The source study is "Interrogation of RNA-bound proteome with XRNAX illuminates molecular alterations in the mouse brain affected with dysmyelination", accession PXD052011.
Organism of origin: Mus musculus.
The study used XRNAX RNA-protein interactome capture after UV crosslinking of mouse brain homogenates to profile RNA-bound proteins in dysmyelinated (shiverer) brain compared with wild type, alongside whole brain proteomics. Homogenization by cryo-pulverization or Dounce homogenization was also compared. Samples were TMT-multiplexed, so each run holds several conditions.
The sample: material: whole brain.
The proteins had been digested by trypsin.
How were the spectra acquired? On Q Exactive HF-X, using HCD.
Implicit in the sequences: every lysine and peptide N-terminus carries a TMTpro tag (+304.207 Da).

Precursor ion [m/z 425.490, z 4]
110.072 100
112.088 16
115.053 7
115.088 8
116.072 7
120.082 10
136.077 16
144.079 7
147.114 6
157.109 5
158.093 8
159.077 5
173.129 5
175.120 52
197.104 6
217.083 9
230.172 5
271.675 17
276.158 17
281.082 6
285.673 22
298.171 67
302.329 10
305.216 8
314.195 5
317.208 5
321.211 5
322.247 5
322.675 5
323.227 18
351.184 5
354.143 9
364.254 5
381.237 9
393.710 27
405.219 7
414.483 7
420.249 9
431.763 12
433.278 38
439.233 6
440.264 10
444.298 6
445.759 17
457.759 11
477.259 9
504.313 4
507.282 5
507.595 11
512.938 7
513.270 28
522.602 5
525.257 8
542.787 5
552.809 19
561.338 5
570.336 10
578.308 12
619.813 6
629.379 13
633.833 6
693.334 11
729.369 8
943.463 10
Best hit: RTAQEVDTYRR [confident]
Modifications: only the fixed ones
Chemical formula: C65[13C]7H120N22[15N]2O23
Calculated mass: 1697.9134 Da
Measured neutral mass: 1697.931 Da
Labelled peaks: {"112.09": "R-17 immonium", "136.08": "Y immonium", "157.11": "y1-18", "158.09": "y1-17", "175.12": "y1", "298.17": "y4^2+", "305.22": "tag ion", "314.20": "y2-17", "317.21": "b3^2+", "381.24": "b4^2+", "405.22": "y6^2+", "445.76": "b5^2+", "477.26": "y3-17", "525.26": "y8-17^2+", "552.81": "b7^2+", "578.31": "y4-17", "619.81": "y10^2+", "693.33": "y5-17"}